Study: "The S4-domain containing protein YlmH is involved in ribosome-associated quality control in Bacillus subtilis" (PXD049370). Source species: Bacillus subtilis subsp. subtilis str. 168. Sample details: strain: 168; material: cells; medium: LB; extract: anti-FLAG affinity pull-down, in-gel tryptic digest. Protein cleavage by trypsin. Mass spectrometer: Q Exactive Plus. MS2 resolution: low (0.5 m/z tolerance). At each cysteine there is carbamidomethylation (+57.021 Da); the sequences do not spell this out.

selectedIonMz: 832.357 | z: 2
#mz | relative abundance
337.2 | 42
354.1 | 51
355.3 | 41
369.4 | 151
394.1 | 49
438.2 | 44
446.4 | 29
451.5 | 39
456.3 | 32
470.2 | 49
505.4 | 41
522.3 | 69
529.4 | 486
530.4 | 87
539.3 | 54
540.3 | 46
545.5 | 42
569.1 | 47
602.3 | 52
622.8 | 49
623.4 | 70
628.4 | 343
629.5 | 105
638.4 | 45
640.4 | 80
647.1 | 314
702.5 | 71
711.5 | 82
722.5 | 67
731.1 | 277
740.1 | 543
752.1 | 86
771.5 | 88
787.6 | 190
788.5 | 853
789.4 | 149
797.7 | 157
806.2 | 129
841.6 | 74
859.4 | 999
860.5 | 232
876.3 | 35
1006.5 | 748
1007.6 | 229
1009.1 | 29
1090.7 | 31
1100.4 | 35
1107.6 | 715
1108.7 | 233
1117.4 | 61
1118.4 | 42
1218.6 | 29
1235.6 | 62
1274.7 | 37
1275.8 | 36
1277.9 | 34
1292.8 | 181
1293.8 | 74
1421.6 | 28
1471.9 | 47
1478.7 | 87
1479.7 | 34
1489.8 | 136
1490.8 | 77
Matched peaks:
y3 +GHR: 369.4
y4 +C: 529.4
y5 +V: 628.4
y6 +C: 788.5
y7 +A: 859.4
y8 +F: 1006.5
y9 +T: 1107.6
y10 +Q: 1235.6
y11 +G: 1292.8
y11++: 647.1
y12 +E: 1421.6
y12++: 711.5
y13 +G: 1478.7
y13++: 740.1
b14: 1489.8
y6-NH3: 771.5
y9-NH3: 1090.7
y10-NH3: 1218.6
y11-H2O: 1274.7
y13-H2O++: 731.1
b6-H2O: 539.3
b7-H2O: 640.4
b8-H2O: 787.6
y4 13C: 530.4
y5 13C: 629.5
y6 13C: 789.4
y7 13C: 860.5
y8 13C: 1007.6
y9 13C: 1108.7
y11 13C: 1293.8
y13 13C: 1479.7
b14 13C: 1490.8
First choice: GQGEGQTFACVCGHR
Chance of being right: 99%
Close rivals: none close
Elemental formula: C66H102N24O23S2
Share of listed intensity explained: 82%
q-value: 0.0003
Source protein: DNA topoisomerase 3 (topB, P96583)
Position in protein: 663-677
Order taken from the database: G1-Q2, G13-H14